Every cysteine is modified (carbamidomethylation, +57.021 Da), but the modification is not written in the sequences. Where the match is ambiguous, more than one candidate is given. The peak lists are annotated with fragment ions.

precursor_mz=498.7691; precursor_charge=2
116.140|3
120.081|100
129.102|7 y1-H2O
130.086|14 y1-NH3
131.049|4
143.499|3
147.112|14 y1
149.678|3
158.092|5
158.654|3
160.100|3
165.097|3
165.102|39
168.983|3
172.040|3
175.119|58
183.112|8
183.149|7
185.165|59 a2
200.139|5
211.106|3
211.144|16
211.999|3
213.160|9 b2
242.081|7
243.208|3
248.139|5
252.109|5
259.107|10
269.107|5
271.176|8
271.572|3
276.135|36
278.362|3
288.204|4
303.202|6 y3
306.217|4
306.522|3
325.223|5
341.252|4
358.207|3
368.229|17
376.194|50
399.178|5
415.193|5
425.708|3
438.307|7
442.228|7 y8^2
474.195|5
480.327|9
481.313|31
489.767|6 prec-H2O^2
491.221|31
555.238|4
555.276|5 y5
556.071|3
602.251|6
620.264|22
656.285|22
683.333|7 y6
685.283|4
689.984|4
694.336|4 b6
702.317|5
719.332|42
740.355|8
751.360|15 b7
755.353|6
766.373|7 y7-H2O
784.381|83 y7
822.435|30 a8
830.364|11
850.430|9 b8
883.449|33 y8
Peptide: LVTQTEGVK with a sodium ion in place of a proton (+21.982 Da); the site is not settled (90%)

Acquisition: Digestion was done with trypsin. Instrument | Q Exactive.